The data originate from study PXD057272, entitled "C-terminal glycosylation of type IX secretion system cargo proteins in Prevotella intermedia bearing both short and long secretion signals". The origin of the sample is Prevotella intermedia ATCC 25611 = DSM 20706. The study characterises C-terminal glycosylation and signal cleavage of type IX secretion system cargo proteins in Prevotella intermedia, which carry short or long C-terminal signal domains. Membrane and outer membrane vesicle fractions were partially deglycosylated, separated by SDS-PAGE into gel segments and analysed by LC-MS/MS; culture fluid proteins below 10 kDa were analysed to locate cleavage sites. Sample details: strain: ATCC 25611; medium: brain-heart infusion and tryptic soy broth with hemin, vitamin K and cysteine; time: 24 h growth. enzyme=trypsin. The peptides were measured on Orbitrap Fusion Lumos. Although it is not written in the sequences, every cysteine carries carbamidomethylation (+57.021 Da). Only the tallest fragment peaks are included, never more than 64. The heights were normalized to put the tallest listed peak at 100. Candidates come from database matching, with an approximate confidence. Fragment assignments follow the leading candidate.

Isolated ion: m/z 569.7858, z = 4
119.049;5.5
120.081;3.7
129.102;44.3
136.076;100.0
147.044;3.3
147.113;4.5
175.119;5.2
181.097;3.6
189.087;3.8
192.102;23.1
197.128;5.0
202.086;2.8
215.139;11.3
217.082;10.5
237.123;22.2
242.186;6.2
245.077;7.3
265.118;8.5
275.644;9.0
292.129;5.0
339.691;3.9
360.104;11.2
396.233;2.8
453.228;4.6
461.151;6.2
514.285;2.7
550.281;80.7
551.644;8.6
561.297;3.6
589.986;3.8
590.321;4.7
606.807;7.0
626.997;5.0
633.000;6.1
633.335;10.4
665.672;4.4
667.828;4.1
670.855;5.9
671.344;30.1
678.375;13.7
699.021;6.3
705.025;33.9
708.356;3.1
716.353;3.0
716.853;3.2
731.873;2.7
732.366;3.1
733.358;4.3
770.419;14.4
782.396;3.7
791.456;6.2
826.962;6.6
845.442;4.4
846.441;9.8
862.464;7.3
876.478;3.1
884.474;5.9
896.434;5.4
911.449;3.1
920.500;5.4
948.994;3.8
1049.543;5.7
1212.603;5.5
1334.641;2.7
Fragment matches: 120.08 immonium F, 136.08 immonium Y, 175.12 y1, 189.09 int. TD-CO, 217.08 int. TD, 237.12 a2, 242.19 int. LK, 245.08 int. DE, 265.12 b2, 275.64 y4 2+, 339.69 y5 2+, 360.10 int. DED, 396.23 y6 2+, 453.23 y3, 461.15 int. TDED, 550.28 y4, 551.64 y13 3+, 589.99 y14 3+, 590.32 y14 3+ M+1, 606.81 y9 2+, 633.00 y15 3+, 633.34 y15 3+ M+1, 670.86 y10 2+, 671.34 y16 3+, 678.38 y5, 705.03 y17 3+, 770.42 y12 2+, 791.46 y6, 826.96 y13 2+, 884.47 y14 2+, 920.50 y7, 948.99 y15 2+, 1049.54 y8, 1212.60 y9
Top candidate: YTDEDLKAKYEELKPMFR [0.99]
Formula: C103H158N24O32S; Monoisotopic mass: 2275.1195 Da; Precursor mass error: -2.4 ppm; Intensity explained: 71%; Bond coverage: 15 of 17; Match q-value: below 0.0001; Precursor neutral mass: 2275.114 Da; Order not shown by the fragments: K7-A8, M16-F17